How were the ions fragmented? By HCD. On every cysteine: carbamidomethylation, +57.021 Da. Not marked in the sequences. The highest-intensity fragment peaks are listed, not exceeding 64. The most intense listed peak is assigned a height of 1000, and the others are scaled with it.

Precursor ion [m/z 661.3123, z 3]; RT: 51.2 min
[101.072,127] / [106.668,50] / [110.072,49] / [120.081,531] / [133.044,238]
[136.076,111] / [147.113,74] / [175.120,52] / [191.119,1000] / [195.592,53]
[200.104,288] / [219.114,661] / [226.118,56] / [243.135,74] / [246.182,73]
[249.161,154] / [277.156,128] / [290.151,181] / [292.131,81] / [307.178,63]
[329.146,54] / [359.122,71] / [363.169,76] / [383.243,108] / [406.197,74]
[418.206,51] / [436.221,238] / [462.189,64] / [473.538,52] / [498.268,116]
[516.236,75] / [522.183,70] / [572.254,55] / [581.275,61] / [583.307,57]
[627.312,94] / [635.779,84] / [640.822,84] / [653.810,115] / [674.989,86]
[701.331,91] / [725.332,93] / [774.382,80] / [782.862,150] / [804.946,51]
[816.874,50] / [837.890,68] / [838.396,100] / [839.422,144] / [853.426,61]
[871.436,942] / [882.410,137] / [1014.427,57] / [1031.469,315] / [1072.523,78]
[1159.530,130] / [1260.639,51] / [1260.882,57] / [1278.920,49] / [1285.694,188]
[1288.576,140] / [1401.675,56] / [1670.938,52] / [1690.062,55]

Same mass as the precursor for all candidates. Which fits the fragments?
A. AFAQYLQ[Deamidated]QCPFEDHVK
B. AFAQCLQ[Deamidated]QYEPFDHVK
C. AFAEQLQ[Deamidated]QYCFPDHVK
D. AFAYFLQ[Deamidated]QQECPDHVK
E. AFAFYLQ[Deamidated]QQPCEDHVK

A - AFAQYLQ[Deamidated]QCPFEDHVK. Matched b and y ions per candidate: 19 for A, 11 for B, 7 for C, 7 for D and 8 for E.

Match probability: 95%
Ion assignments: 191.119 a2, 871.436 y7, 219.114 b2, 120.081 immonium F, 1031.469 y8, 200.104 AQ internal, 436.221 y7++, 133.044 immonium C(cam), 290.151 b3, 249.161 YL-CO internal, 782.862 y12++, 1288.576 y10, 882.410 y14++, 1159.530 y9, 277.156 YL internal, 101.072 immonium Q, 498.268 y4, 136.076 immonium Y, 383.243 y3, 838.396 y13-H2O++ isotope, 627.312 y5, 725.332 PFEDHV internal, 701.331 y11++, 635.779 y10-H2O++, 292.131 QY internal, 774.382 y6, 363.169 AQY internal, 516.236 y8++, 243.135 LQ[Deamidated] internal, 406.197 YLQ[Deamidated] internal, 147.113 y1, 246.182 y2, 837.890 y13-H2O++, 581.275 b5, 853.426 y7-H2O, 418.206 b4, 110.072 immonium H